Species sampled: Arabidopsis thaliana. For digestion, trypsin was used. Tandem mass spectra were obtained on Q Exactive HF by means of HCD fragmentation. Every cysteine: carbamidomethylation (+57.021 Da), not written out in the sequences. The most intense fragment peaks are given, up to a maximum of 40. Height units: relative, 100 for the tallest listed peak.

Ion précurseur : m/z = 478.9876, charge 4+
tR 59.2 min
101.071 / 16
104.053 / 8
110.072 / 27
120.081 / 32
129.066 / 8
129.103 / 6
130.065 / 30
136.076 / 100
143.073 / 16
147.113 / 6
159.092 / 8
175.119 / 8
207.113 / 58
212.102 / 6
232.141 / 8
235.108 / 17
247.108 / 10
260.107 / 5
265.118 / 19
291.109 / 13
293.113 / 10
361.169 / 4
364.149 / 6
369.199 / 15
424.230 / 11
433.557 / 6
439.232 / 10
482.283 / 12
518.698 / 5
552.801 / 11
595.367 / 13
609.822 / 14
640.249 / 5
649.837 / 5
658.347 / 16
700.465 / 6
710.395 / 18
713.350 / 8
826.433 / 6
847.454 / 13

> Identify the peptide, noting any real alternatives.
#1 AYEYAPNGSLHDILHGR	99%

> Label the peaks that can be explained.
| m/z | ion |
|---|---|
| 110.072 | immonium H |
| 136.076 | immonium Y |
| 175.119 | y(1) |
| 207.113 | a(2) |
| 212.102 | PN internal |
| 232.141 | y(2) |
| 235.108 | b(2) |
| 265.118 | YE-CO internal |
| 293.113 | YE internal |
| 364.149 | b(3) |
| 369.199 | y(3) |
| 424.230 | y(7)++ |
| 439.232 | y(12)+++ |
| 482.283 | y(4) |
| 552.801 | y(10)++ |
| 595.367 | y(5) |
| 609.822 | y(11)++ |
| 649.837 | y(12)-NH3++ |
| 658.347 | y(12)++ |
| 710.395 | y(6) |
| 847.454 | y(7) |